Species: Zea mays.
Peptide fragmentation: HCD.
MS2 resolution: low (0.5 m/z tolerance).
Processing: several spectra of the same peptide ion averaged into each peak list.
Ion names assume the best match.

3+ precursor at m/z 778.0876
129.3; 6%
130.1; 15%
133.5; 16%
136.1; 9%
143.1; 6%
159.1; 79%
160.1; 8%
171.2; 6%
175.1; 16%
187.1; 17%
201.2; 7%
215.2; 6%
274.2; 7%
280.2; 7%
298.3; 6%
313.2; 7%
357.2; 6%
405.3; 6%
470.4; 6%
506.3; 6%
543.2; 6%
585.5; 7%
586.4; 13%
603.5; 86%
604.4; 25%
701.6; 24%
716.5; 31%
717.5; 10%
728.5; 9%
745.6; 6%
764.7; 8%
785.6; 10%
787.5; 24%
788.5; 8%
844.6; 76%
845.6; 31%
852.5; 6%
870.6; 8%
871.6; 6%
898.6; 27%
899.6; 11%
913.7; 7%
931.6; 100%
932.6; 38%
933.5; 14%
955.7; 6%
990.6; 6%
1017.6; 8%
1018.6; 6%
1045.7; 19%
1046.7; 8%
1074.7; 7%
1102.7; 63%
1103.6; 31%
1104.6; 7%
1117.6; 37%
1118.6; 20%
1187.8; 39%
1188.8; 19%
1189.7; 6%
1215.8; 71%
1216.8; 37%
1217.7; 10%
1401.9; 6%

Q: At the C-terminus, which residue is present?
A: Residue: arginine (R).

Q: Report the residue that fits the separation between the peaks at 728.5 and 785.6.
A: The spacing comes out at 57.1. That corresponds to glycine (G), residue mass 57.0.

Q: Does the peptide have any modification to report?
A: Modifications to report: none.

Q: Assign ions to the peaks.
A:
ion	m/z
y9	931.6
y5	603.5
immonium W	159.1
y8	844.6
b11	1215.8
b10	1102.7
y9 13C	932.6
b11 13C	1216.8
y10	1117.6
y8 13C	845.6
y6	716.5
b10 13C	1103.6
b8	898.6
y5 13C	604.4
y7	787.5
b12 2+	701.6
y10 13C	1118.6
b9	1045.7
a2	187.1
y1	175.1
y5-NH3	586.4
b8 13C	899.6
b7	785.6
y6 13C	717.5
b6	728.5
y7 13C	788.5
a9	1017.6
a8	870.6
b14-H2O 2+	764.7
b9 13C	1046.7
y5-H2O	585.5
y3	405.3
b2	215.2
b12	1401.9
b4	470.4
y4	506.3
b18-H2O 2+	955.7

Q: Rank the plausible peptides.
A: TIVREEGLFGLWSGALPTVMR
Confidence: 0.99

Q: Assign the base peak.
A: The peak at m/z 931.6 belongs to y9, i.e. the last 9 residues (SGALPTVMR), charge 1+.

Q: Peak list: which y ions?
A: y1, y3, y4, y5, y6, y7, y8, y9 and y10.